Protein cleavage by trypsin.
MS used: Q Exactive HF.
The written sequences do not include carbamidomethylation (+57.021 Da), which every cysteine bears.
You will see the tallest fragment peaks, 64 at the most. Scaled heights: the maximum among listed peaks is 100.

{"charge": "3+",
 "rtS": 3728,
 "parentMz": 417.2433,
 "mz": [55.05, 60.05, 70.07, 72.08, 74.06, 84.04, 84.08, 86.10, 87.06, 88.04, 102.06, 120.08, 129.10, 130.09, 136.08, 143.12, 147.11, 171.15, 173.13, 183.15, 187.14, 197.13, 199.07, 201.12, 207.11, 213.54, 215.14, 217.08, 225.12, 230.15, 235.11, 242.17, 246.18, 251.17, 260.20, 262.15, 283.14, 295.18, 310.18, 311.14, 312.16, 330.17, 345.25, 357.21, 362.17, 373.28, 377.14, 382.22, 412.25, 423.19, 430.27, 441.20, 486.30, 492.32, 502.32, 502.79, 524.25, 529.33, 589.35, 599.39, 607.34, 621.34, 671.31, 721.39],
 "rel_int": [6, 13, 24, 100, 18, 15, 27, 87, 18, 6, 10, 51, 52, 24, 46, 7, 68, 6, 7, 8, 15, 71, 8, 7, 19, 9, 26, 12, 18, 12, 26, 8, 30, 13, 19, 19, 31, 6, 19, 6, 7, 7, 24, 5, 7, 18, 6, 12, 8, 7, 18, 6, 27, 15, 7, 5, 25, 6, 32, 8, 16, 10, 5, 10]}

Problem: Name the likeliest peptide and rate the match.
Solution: TKLSVNDFVVK
Chance of being right: 99%

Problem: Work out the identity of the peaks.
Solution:
m/z 60.05: immonium S
m/z 72.08: immonium V
m/z 74.06: y1(2+)
m/z 84.08: immonium K-NH3
m/z 86.10: immonium L/I
m/z 87.06: immonium N
m/z 88.04: immonium D
m/z 120.08: immonium F
m/z 129.10: y1-H2O
m/z 130.09: y1-NH3
m/z 147.11: y1
m/z 173.13: y3(2+)
m/z 230.15: b2
m/z 246.18: y2
m/z 345.25: y3
m/z 362.17: internal-DFV
m/z 377.14: internal-NDF
m/z 412.25: b4-H2O
m/z 430.27: b4
m/z 492.32: y4
m/z 529.33: b5
m/z 607.34: y5
m/z 721.39: y6

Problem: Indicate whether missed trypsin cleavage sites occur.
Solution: The number of missed sites is 1: after K2.